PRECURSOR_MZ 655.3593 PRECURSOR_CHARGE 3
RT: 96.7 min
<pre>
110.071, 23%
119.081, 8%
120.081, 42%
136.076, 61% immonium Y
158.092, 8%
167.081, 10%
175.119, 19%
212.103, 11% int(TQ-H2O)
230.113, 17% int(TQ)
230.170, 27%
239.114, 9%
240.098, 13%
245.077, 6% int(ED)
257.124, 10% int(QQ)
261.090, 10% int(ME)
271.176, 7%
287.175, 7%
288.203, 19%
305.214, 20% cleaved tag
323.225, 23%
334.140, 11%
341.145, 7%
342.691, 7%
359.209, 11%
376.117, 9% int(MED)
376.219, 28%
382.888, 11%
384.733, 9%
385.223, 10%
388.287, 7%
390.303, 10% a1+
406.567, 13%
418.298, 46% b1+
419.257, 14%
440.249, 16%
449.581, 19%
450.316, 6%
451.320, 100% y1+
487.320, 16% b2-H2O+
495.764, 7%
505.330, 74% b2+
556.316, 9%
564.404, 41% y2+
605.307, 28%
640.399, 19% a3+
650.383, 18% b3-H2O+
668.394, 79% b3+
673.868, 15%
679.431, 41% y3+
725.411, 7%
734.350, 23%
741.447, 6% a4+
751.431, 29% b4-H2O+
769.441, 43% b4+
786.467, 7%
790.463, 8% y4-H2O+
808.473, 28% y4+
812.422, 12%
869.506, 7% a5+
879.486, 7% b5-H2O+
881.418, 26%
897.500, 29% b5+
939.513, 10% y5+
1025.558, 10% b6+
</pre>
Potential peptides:
1) (+304.21)-LSYTQQMEDLK(+304.21) (0.99)
Modified residues: a TMTpro tag on the N-terminus and a TMTpro tag on K11 | Chemical formula: C74[13C]14H144N16[15N]4O27S | Calculated mass: 1963.0582 Da | Intensity explained: 60% | Bonds covered: 10 of 10 | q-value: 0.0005 | Order taken from the database: none

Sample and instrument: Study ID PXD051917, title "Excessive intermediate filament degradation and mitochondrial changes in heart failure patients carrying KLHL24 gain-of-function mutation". Organism of origin: Homo sapiens. The digestion used trypsin. Instrument and fragmentation method: Orbitrap Exploris 480, HCD.